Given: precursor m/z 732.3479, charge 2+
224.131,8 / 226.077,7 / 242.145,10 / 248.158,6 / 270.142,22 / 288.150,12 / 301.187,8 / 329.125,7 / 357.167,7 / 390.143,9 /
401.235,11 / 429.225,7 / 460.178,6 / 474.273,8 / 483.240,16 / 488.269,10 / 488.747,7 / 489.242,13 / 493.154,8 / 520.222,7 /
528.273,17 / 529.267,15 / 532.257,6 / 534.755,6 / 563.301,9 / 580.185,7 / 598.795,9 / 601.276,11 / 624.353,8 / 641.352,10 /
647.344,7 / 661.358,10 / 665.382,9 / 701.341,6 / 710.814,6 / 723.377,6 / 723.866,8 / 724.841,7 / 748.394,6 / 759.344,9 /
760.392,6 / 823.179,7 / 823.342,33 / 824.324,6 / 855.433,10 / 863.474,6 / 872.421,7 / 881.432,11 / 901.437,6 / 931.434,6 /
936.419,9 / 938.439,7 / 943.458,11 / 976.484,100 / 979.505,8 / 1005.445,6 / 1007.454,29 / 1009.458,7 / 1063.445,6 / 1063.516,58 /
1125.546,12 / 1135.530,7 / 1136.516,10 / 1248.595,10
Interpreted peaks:
823.342 → y6
936.419 → y7
1007.454 → y8
1248.595 → y10
528.273 → b5
641.352 → b6
759.344 → y6-64
872.421 → y7-64
943.458 → y8-64
301.187 → a3
Match: NTLQAIWMM[Oxidation]DPK (confidence 0.45); else NTLQAIWM[Oxidation]MDPK (confidence 0.40)
These differ only in where the modification sits.
Measured neutral mass: 1462.681 Da

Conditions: Recorded for this sample: organism: Macaca fascicularis; material: sperm. Digest: trypsin. The mass spectrometer used for acquisition was timsTOF Pro.